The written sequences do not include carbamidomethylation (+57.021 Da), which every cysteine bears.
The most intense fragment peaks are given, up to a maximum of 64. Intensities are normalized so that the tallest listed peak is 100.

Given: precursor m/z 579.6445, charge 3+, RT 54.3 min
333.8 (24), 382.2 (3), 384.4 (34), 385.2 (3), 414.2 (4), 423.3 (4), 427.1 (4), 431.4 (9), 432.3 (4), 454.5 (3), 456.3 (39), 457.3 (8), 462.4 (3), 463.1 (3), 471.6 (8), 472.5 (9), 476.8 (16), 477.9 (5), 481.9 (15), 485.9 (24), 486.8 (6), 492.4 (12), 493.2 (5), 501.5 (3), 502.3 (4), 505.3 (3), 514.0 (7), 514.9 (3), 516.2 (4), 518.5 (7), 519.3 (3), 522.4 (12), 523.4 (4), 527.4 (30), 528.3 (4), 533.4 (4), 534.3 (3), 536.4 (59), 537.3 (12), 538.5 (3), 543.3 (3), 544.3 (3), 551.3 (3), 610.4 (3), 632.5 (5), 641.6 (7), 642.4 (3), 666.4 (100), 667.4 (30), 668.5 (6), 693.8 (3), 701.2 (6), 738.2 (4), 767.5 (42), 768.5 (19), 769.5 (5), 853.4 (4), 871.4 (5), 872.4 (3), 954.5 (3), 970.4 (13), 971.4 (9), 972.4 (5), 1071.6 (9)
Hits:
1. LMHLDCTVTPLPLAR	0.99
PTMs: only the fixed ones
Chemical formula: C76H129N21O21S2
Intensity explained: 67%
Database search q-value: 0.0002
Organism: Trypanosoma cruzi
Residues the ladder does not order: L1-H3, L4-D5, C6-T7, P10-L11, P12-R15
Fragment ions:
333.8 → y6++
382.2 → b3
384.4 → y7++
456.3 → y4
457.3 → y4 isotope
476.8 → b8-H2O++
485.9 → b8++
527.4 → b9-H2O++
536.4 → b9++
551.3 → y5-H2O
610.4 → b5
666.4 → y6
667.4 → y6 isotope
767.5 → y7
768.5 → y7 isotope
871.4 → b7
872.4 → b7 isotope
970.4 → b8
971.4 → b8 isotope
1071.6 → b9

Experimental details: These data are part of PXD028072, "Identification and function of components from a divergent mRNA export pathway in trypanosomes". The analysed material came from Trypanosoma cruzi Dm28c. Sample conditions: strain: Dm28c; genotype: wild type. The peptides result from digestion with trypsin. Instrument for these spectra: LTQ Orbitrap XL ETD. Fragments were measured at unit resolution, so match them within 0.5 m/z.